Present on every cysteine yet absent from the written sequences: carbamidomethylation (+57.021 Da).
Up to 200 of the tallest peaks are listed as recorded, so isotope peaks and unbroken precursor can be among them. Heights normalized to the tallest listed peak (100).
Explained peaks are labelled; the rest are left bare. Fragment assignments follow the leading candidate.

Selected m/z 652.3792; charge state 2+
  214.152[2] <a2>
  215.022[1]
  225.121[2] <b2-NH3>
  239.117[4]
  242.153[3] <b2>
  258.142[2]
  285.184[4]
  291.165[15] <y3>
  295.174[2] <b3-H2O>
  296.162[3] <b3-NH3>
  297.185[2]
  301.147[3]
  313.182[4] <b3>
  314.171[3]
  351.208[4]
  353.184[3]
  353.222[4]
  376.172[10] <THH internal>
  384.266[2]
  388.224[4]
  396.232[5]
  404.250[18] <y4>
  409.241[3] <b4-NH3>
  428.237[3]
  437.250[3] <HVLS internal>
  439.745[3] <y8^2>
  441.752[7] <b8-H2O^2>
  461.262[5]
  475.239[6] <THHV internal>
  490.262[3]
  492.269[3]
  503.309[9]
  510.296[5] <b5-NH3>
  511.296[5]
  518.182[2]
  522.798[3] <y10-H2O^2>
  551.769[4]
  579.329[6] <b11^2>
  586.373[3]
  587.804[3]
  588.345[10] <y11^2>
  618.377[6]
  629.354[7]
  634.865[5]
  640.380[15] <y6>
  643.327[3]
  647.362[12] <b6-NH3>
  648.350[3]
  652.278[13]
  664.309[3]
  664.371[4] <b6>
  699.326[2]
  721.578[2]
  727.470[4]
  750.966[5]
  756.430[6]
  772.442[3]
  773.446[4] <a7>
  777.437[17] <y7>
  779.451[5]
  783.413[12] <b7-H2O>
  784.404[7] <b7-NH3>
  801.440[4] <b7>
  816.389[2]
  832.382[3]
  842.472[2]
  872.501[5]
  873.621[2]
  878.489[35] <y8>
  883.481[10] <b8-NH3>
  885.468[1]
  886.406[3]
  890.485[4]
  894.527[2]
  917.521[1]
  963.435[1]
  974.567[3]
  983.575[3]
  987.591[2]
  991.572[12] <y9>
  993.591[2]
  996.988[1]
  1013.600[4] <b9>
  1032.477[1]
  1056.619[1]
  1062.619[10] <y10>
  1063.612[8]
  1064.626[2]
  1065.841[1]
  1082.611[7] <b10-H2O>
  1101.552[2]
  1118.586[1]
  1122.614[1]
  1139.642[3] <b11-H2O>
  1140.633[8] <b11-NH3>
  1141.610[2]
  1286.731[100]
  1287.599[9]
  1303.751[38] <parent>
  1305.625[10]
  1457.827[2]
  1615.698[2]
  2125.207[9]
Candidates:
1) QLAITHHVLSGK (99%)
Modifications: none
Elemental formula: C58H98N18O16
Error: +2.3 ppm
Matched intensity: 48%
Cleavages seen: 10 of 11
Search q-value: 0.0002
Protein: UPF0696 protein C11orf68 (C11orf68, Q9H3H3)
Protein positions: 158-169
Organism: Homo sapiens

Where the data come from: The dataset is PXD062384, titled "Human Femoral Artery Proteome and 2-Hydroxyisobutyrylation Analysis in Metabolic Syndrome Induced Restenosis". The sample originates from Homo sapiens. For digestion, trypsin was used. Acquisition was done on timsTOF Pro. Note that fragments of known charge are reported as if singly charged.